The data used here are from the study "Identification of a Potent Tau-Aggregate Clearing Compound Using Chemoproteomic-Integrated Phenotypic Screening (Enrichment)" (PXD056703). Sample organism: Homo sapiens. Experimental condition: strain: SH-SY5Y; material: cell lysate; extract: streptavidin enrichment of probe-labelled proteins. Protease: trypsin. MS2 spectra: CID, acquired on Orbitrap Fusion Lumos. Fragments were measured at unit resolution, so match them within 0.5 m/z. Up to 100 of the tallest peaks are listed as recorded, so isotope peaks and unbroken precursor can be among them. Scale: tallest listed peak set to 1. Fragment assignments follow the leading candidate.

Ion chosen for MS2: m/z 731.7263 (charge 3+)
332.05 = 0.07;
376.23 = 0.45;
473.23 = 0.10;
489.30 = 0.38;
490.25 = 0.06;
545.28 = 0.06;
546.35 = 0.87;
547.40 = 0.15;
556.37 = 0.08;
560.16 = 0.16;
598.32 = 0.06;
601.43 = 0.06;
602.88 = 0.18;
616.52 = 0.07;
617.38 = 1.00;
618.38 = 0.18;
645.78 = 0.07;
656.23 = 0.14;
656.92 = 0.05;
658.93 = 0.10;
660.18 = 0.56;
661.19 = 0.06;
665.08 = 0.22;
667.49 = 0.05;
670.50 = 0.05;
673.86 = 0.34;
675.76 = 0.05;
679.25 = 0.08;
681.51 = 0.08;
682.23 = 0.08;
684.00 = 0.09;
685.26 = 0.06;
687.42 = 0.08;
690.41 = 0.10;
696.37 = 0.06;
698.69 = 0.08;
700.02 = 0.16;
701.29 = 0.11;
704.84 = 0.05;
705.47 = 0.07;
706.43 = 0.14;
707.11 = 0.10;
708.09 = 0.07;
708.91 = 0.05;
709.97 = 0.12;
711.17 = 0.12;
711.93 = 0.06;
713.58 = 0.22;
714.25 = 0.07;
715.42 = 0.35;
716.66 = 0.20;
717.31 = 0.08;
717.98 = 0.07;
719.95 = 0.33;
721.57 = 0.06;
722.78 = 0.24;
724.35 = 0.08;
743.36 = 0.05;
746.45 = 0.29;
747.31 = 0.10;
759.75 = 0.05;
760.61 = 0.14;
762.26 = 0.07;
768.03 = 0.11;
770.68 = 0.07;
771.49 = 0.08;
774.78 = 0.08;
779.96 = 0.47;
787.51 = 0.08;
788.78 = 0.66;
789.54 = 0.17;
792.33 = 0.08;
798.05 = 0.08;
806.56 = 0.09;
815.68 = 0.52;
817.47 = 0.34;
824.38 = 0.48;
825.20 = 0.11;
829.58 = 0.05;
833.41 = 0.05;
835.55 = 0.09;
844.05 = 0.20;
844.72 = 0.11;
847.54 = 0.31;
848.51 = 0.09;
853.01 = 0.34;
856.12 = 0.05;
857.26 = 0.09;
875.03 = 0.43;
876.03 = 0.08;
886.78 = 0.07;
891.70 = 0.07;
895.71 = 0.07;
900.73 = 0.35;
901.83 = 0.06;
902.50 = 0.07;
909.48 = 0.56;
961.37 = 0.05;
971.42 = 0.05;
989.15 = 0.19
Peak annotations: 376.23 [y_1] | 489.30 [y_2] | 546.35 [y_3] | 617.38 [y_4] | 746.45 [y_5] | 847.54 [y_6] | 602.88 [y_7++] | 760.61 [y_10++] | 817.47 [y_11++] | 875.03 [y_12++] | 989.15 [y_14++] | 332.05 [b_3] | 560.16 [b_5] | 673.86 [b_10++] | 724.35 [b_11++] | 788.78 [b_12++] | 824.38 [b_13++] | 853.01 [b_14++] | 909.48 [b_15++] | 656.23 [b_6-H2O] | 715.42 [b_11-H2O++] | 779.96 [b_12-H2O++] | 844.05 [b_14-H2O++] | 490.25 [y_2 isotope] | 547.40 [y_3 isotope] | 618.38 [y_4 isotope] | 747.31 [y_5 isotope] | 848.51 [y_6 isotope]
Suggested sequence: SEDLDNSIDK(+229.16)TEAGIK(+229.16)
Probability: 99%
PTMs: a TMT 6/10/11-plex tag on K10 and a TMT 6/10/11-plex tag on K16 | Formula: C87[13C]8H159N21[15N]2O35 | Monoisotopic mass: 2192.1578 Da | Protein's organism: Homo sapiens | Precursor neutral mass: 2192.157 Da